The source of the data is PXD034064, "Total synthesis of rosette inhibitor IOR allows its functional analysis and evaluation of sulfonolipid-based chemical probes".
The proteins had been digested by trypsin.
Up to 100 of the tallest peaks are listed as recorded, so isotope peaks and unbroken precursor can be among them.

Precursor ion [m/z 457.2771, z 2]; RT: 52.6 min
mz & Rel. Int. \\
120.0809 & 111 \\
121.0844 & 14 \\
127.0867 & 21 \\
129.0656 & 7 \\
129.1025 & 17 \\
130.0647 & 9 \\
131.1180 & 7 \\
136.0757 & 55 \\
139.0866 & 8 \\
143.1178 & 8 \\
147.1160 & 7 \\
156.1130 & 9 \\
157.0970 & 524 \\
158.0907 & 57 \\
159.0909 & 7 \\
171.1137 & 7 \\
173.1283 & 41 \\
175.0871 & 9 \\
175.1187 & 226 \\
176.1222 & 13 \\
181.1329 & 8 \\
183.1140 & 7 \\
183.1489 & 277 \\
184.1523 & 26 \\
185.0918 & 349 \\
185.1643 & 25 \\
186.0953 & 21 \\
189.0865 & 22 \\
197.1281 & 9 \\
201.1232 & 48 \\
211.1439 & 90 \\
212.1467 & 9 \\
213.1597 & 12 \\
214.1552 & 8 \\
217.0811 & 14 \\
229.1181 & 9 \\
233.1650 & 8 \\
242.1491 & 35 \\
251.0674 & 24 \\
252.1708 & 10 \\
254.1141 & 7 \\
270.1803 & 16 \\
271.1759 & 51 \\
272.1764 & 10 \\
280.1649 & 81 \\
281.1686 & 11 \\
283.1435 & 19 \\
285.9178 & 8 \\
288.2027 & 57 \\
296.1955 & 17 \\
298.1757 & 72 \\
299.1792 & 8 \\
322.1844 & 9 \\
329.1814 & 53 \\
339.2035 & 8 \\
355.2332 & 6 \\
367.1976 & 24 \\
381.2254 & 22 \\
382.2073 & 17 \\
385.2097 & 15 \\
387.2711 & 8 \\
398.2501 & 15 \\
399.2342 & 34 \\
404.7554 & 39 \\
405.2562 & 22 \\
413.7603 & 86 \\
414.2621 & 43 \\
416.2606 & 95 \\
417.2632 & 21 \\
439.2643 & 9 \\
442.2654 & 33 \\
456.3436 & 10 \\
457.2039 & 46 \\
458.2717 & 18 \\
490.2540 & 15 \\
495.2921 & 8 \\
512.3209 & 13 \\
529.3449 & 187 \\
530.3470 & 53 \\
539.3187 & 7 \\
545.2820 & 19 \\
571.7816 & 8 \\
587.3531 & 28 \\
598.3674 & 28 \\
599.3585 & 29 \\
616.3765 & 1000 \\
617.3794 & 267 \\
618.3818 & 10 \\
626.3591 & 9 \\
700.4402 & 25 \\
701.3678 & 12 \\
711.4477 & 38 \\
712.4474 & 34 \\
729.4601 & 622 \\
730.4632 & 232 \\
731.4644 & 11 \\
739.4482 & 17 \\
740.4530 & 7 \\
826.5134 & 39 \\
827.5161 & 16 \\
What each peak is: 616.3765 y5, 729.4601 y6, 157.0970 a2, 185.0918 b2, 183.1489 internal PL-CO, 617.3794 y5 isotope, 730.4632 y6 isotope, 175.1187 y1, 529.3449 y4, 416.2606 y3, 211.1439 internal PL, 413.7603 y7++, 280.1649 b3-H2O, 298.1757 b3, 288.2027 y2, 158.0907 y1-NH3, 329.1814 internal SLQ, 530.3470 y4 isotope, 271.1759 y2-NH3, 201.1232 internal LS, 414.2621 y7++ isotope, 173.1283 internal LS-CO, 826.5134 y7, 404.7554 y7-H2O++, 711.4477 y6-H2O, 242.1491 internal LQ, 712.4474 y6-H2O isotope, 399.2342 y3-NH3, 442.2654 internal LSLQ, 598.3674 y5-H2O, 184.1523 internal PL-CO isotope, 367.1976 b4-H2O, 405.2562 y7-H2O++ isotope, 186.0953 b2 isotope, 417.2632 y3 isotope, 270.1803 a3, 827.5161 y7 isotope, 385.2097 b4, 398.2501 y3-H2O, 512.3209 y4-NH3, 176.1222 y1 isotope, 731.4644 y6 2nd isotope, 281.1686 b3-H2O isotope, 272.1764 y2-NH3 isotope, 618.3818 y5 2nd isotope, 212.1467 internal PL isotope, 299.1792 b3 isotope, 214.1552 internal LQ-CO, 183.1140 internal LS-H2O, 539.3187 internal PLSLQ, 355.2332 internal LQI
Candidate: SPLSLQIR [0.99]
Modifications: none
Formula: C40H72N12O12
Calculated mass: 912.5393 Da
Protein: Phosphoglycerate mutase (PTSG_05999, F2UDE0)
Location: 202-209
Organism: Salpingoeca rosetta
Order not fixed by the main ion series: none